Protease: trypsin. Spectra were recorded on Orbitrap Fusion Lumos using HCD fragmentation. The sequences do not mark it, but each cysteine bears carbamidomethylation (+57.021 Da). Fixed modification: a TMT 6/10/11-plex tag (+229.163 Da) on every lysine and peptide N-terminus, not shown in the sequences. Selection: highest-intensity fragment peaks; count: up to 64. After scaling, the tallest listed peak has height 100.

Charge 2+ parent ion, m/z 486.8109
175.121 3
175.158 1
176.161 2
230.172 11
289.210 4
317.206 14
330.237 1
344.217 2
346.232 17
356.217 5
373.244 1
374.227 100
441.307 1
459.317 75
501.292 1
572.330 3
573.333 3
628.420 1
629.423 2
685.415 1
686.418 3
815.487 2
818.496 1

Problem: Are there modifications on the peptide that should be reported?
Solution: No, none.

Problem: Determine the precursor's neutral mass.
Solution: 971.607 Da. Working: subtract the proton mass 1.00728 from the m/z, then multiply by 2.

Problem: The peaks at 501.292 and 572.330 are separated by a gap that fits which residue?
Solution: The step is 71.038; alanine (A) has residue mass 71.037 and matches it.

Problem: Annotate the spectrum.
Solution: 175.121 y1, 628.420 y6, 501.292 b3, 572.330 b4, 685.415 b5, 317.206 a1, 374.227 a2, 230.172 cleaved tag

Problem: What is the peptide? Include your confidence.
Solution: DGVALIR
Confidence: almost certain, 99%

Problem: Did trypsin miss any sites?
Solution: No, none.